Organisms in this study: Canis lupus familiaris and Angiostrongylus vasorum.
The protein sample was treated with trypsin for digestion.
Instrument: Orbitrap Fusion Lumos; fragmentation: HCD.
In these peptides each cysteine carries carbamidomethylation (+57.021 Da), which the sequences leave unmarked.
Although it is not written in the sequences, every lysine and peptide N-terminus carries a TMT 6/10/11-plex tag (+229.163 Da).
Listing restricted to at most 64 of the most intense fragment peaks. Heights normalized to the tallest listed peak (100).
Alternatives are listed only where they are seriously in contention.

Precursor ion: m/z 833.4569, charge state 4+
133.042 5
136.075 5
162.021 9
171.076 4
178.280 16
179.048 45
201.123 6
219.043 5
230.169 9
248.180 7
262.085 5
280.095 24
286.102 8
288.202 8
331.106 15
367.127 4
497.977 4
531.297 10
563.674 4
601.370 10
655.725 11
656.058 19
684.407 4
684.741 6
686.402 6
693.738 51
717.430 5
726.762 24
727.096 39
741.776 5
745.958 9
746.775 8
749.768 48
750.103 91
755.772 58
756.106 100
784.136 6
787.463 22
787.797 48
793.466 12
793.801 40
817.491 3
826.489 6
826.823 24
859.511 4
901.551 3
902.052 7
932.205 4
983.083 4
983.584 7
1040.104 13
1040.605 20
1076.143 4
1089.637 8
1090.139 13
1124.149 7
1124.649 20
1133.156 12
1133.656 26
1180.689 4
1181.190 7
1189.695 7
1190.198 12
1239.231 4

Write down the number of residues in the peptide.
25 residues long.

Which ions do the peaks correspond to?
y1 +C at 179.048, y2 +T at 280.095, y3 +S at 367.127, b3 +SVD at 531.297, b7 at 1133.656, b8^2 +K at 745.958, b10^3 +PT at 563.674, b11^2 +L at 901.551, b11^3 at 601.370, b12^2 +Y at 983.083, b12^3 at 655.725, b13^2 +N at 1040.104, b13^3 at 693.738, b14^2 +V at 1089.637, b14^3 at 726.762, b15^2 +S at 1133.156, b15^3 at 755.772, b16^2 +L at 1189.695, b16^3 at 793.466, b17^2 +V at 1239.231, b17^3 at 826.489, y2-18 at 262.085, b15-18^2 at 1124.149, b15-17^2 at 1124.649, b16-18^2 at 1180.689, b16-17^2 at 1181.190, C(cam) immonium at 133.042, Y immonium at 136.075, whole tag at 230.169, b12^3 isotope at 656.058, b14^3 isotope at 727.096, b15^3 isotope at 756.106, b11^2 isotope at 902.052, b12^2 isotope at 983.584, b13^2 isotope at 1040.605, b14^2 isotope at 1090.139, b16^2 isotope at 1190.198

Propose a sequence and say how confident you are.
SVDKSTGKPTLYNVSLVLSDTASTC
Chance of being right: 0.99

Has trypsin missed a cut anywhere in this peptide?
Uncut after K4; total 1.

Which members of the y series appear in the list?
y1, y2 and y3.

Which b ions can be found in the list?
b3, b7, b8, b10, b11, b12, b13, b14, b15, b16 and b17.

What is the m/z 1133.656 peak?
The peak at m/z 1133.656 is assigned to b7, which represents the first 7 residues (SVDKSTG), charge 1+.